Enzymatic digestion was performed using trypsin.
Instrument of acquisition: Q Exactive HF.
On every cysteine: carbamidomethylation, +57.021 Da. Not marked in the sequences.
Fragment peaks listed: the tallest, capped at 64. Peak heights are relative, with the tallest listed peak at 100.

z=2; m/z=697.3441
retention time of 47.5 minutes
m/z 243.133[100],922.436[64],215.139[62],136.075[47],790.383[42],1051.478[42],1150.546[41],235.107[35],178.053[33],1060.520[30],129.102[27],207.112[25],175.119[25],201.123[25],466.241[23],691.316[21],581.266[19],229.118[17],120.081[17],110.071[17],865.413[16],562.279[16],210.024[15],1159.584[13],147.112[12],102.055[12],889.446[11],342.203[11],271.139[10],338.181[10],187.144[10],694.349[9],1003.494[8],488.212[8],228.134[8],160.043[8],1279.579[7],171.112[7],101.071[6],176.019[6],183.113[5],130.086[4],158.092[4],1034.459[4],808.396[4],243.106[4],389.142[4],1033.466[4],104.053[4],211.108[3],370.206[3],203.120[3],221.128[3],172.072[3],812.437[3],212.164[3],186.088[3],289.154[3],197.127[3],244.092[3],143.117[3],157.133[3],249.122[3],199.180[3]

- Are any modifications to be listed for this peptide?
  No modification to report.

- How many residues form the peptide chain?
  The peptide is 13 residues long.

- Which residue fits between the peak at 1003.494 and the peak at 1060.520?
  The gap amounts to 57.026; the matching residue is glycine (G) at residue mass 57.021.

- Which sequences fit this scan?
  * YAVGNVVEGCVAR (90%)

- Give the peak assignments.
  175.119 [y1], 562.279 [y5], 691.316 [y6], 790.383 [y7], 1003.494 [y9], 1060.520 [y10], 1159.584 [y11], 235.107 [b2], 889.446 [b9], 158.092 [y1-17], 488.212 [b5-17], 207.112 [a2], 228.134 [internal AVG], 271.139 [internal VGN], 370.206 [internal VGNV], 102.055 [immonium E], 136.075 [immonium Y]
Further peaks fit a co-eluting peptide: IEVEGGNLDQYR/2 at m/z 696.84, with 243.133 [b2], 338.181 [y2], 342.203 [b3], 466.241 [y3], 581.266 [y4], 694.349 [y5], 808.396 [y6], 865.413 [y7], 922.436 [y8], 1051.478 [y9], 1150.546 [y10]